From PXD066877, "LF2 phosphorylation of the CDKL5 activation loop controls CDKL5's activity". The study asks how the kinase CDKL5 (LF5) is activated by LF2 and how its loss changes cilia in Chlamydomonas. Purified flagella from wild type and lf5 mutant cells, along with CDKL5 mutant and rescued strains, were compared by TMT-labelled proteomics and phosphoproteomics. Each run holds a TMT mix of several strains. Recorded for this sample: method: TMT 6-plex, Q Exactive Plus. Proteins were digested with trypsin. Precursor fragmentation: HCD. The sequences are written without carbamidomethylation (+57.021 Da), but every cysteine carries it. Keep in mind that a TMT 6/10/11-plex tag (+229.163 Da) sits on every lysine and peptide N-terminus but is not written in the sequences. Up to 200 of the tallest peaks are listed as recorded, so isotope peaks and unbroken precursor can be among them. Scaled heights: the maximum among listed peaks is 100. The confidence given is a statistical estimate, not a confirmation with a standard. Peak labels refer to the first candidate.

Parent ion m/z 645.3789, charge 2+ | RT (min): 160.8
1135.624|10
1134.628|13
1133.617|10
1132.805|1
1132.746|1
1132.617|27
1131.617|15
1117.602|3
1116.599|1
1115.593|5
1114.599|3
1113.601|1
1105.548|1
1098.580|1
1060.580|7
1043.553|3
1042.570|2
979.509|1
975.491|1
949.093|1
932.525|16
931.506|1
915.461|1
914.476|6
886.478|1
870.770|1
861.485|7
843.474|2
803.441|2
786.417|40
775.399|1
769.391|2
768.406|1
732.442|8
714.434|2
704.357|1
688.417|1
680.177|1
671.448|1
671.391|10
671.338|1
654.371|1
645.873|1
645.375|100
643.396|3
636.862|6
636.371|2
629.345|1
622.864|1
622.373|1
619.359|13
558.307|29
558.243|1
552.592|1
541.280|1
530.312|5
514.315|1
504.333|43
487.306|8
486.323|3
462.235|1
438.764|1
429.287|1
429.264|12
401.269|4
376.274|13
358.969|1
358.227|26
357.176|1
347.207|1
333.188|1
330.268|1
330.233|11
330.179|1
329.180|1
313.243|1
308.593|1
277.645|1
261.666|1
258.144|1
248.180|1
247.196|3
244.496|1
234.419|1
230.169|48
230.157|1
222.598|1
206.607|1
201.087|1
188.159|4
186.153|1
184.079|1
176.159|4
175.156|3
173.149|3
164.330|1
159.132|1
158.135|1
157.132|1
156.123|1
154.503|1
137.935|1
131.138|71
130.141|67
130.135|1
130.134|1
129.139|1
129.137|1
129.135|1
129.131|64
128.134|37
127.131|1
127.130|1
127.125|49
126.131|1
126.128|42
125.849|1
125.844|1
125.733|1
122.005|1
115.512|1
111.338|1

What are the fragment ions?
mz,ion
376.274,y1 +K
504.333,y2 +Q
619.359,y3 +D
732.442,y4 +I
861.485,y5 +E
932.525,y6 +A
358.227,b1 +Q
429.264,b2 +A
558.307,b3 +E
671.391,b4 +I
786.417,b5 +D
914.476,b6 +Q
486.323,y2-H2O
487.306,y2-NH3
714.434,y4-H2O
843.474,y5-H2O
541.280,b3-NH3
768.406,b5-H2O
769.391,b5-NH3
330.233,a1
401.269,a2
530.312,a3
643.396,a4
886.478,a6
636.371,precursor-H2O^2
636.862,precursor-NH3^2
645.375,precursor^2
201.087,int AE
357.176,int IDQ
230.169,intact tag
126.128,reporter
126.131,reporter
127.125,reporter
127.130,reporter
127.131,reporter
128.134,reporter
129.131,reporter
129.135,reporter
129.137,reporter
129.139,reporter
130.134,reporter
130.135,reporter
130.141,reporter
131.138,reporter
645.873,precursor^2 isotope

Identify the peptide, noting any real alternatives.
QAEIDQK (99%)

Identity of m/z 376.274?
The peak at m/z 376.274 is the ion y1, which here means the last residue (K), charge 1+.

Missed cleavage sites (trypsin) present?
None.

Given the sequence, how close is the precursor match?
Taking 645.3769 as the calculated m/z, the error equals +3.1 ppm.

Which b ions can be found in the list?
b1, b2, b3, b4, b5 and b6.